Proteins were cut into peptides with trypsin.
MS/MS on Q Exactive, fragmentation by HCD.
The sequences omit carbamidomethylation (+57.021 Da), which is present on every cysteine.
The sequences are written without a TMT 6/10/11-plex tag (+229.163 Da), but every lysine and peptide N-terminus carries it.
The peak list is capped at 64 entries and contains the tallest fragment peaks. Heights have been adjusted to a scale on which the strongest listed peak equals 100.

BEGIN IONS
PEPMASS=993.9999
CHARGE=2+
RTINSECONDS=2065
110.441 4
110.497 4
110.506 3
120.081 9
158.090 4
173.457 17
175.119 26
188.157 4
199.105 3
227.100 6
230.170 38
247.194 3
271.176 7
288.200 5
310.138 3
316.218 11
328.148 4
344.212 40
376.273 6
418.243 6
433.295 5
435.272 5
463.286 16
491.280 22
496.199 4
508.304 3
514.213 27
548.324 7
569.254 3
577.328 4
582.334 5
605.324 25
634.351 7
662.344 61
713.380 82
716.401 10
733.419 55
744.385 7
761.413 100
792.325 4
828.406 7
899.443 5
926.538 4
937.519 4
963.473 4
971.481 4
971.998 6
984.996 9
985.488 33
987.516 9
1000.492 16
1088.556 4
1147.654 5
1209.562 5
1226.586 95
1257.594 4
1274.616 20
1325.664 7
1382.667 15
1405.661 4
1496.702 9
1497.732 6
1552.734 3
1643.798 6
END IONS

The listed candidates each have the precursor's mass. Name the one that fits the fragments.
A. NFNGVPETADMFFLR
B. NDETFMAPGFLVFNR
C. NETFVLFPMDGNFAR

The answer is A. Number of matched b and y ions: 23 for A, 3 for B and 3 for C.

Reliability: 99%
Identified fragments:
b5 761.413
y10 1226.586
y5 713.380
b4 662.344
a5 733.419
b1 344.212
intact tag 230.170
precursor-NH3 2+ 985.488
internal PETAD 514.213
y1 175.119
b3 605.324
b2 491.280
b10 1274.616
y8 1000.492
a2 463.286
y12 1382.667
a1 316.218
y13 1496.702
imm. F 120.081
b7 987.516
precursor-H2O 2+ 984.996
y2-NH3 271.176
y11 1325.664
b5-NH3 744.385
y6 828.406
a4 634.351
y14 1643.798
y3-NH3 418.243
internal PE 227.100
y7 899.443
y10-NH3 1209.562
y4 582.334
y3 435.272
y2 288.200
internal PET 328.148
b11 1405.661
a3 577.328
y1-NH3 158.090
b8 1088.556
b10-NH3 1257.594
b12 1552.734
internal PET-H2O 310.138
internal PE-CO 199.105